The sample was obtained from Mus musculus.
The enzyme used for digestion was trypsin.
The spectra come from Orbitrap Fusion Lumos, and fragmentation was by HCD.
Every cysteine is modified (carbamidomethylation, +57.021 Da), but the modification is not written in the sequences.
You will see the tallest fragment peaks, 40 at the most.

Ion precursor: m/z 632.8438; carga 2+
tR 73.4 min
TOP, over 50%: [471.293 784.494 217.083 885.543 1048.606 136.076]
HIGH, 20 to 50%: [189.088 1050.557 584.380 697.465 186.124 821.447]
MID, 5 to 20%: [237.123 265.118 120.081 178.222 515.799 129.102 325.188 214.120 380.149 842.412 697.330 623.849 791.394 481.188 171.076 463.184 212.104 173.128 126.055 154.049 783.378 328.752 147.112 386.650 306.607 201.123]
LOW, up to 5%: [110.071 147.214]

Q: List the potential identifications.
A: SEYTSLLPNLK (90%); or SEYTSLIPNLK (10%)

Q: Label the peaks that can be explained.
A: {"471.293": "y(4)", "784.494": "y(7)", "217.083": "b(2)", "885.543": "y(8)", "1048.606": "y(9)", "136.076": "imm. Y", "189.088": "a(2)", "584.380": "y(5)", "697.465": "y(6)", "237.123": "YT-CO internal", "265.118": "YT internal", "515.799": "y(9)-H2O 2+", "129.102": "y(1)-H2O", "325.188": "LPN internal", "380.149": "b(3)", "481.188": "b(4)", "463.184": "b(4)-H2O", "212.104": "PN internal", "173.128": "SL-CO internal", "147.112": "y(1)", "201.123": "SL internal"}

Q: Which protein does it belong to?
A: Low-density lipoprotein receptor (Ldlr, P35951), residues 418 to 428.

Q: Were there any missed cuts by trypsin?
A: No missed cleavages.

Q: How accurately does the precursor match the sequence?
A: We calculate m/z 632.8428, so the error is +1.6 ppm.